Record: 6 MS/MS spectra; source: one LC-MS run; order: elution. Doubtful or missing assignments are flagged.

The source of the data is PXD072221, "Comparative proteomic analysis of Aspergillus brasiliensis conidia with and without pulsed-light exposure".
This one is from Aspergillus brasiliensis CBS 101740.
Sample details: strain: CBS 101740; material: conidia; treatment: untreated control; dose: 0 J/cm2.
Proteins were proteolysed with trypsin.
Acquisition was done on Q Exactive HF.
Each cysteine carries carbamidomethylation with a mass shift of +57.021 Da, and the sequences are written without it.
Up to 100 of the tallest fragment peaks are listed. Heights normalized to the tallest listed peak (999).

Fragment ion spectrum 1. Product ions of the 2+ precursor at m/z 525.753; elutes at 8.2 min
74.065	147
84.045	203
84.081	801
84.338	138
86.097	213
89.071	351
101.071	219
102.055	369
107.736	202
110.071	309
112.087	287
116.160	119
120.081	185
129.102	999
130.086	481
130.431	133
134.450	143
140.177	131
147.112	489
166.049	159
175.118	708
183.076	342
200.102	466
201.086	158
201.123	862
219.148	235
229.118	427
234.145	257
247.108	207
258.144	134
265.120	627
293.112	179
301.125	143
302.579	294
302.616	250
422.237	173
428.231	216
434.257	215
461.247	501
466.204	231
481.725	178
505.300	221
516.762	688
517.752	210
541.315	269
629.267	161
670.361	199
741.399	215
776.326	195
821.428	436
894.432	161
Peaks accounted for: y1 +K = 147.112, y3 +FQ = 422.237, b2 +AQ = 200.102, b4 +EH = 466.204, b5 +Y = 629.267, b6 +F = 776.326, y1-H2O = 129.102, y1-NH3 = 130.086, y2-NH3 = 258.144, y7-NH3²⁺ = 481.725, b2-NH3 = 183.076, immonium E-H2O = 84.045, immonium K-NH3 = 84.081, immonium Q = 101.071, immonium E = 102.055, immonium H = 110.071, immonium F = 120.081
Shortlist:
#1 AQEHYFQK 0.95
Molecular formula: C48H67N13O14; Measured neutral mass: 1049.491 Da

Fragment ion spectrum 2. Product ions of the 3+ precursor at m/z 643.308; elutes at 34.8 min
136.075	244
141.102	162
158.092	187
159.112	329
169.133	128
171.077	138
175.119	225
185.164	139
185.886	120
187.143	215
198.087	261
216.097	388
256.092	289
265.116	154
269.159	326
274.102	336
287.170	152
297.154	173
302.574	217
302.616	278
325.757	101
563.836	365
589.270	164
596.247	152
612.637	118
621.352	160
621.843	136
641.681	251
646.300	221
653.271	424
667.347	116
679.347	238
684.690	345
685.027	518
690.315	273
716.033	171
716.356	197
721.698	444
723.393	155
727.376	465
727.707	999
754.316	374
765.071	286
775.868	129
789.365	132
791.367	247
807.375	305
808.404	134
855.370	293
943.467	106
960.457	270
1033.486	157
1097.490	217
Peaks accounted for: y5 = 596.247, y6 +G = 653.271, y7 +T = 754.316, y8 +T = 855.370, y10 +EI = 1097.490, y15²⁺ = 807.375, b3 +AGS = 216.097, b10 = 960.457, y6-CH4SO = 589.270, y7-CH4SO = 690.315, y8-CH4SO = 791.367, y10-CH4SO = 1033.486, b3-H2O = 198.087, b4-H2O = 297.154
Shortlist:
#1 AGSVTDTAKEITTGGMNM[Oxidation]K 0.55
#2 AGSVTDTAKEITTGGM[Oxidation]NMK 0.35
Measured neutral mass: 1926.902 Da

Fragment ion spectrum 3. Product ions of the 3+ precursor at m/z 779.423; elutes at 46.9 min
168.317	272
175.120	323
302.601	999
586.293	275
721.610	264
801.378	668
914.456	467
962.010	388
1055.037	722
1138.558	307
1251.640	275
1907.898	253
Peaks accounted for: y1 +R = 175.120, y5 = 586.293, y7 +TN = 801.378, y8 +I = 914.456, y10 +SH = 1138.558, y11 +L = 1251.640, y18²⁺ = 962.010, y20²⁺ +SV = 1055.037
Shortlist:
#1 VKSVLSGDTVVLSHITNPGQER 0.90
Molecular formula: C100H170N30O34; Measured neutral mass: 2335.247 Da

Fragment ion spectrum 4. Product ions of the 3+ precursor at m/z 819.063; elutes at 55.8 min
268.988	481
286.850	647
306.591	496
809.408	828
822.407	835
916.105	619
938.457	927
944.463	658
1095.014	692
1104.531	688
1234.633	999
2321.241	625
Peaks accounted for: y7 = 809.408, y8 +E = 938.457, y11 +PAK = 1234.633, y15²⁺ = 822.407, y17²⁺ +MI = 944.463, y20-H2O²⁺ = 1095.014
Shortlist:
#1 FTDGFMIHSGQPAKEFIDSATR 0.60
Measured neutral mass: 2454.167 Da

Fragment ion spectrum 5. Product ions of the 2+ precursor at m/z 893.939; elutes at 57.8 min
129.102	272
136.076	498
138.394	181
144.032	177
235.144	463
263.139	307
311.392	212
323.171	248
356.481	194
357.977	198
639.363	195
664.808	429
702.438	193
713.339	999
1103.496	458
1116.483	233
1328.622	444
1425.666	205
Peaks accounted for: y8 = 1103.496, y11 +PGA = 1328.622, y11²⁺ = 664.808, y12 +P = 1425.666, y12²⁺ = 713.339, b2 +VY = 263.139, y1-H2O = 129.102, a2 = 235.144, internal PPGA = 323.171, immonium Y = 136.076
Shortlist:
#1 VYVPPGAPEQFEYYK 0.90
Molecular formula: C87H119N17O24; Measured neutral mass: 1785.863 Da

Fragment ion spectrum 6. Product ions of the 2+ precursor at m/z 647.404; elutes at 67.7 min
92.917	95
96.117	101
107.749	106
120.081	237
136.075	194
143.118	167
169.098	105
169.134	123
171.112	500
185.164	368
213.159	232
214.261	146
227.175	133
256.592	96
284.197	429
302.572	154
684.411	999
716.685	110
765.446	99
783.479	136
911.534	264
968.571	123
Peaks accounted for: y6 = 684.411, y7 +V = 783.479, y9 +GA = 911.534, b2 +AV = 171.112, b3 +L = 284.197, a2 = 143.118, internal VL-CO = 185.164, internal VL = 213.159
Shortlist:
#1 AVLVGAVPPLMVK 0.90
Molecular formula: C61H108N14O14S; Measured neutral mass: 1292.793 Da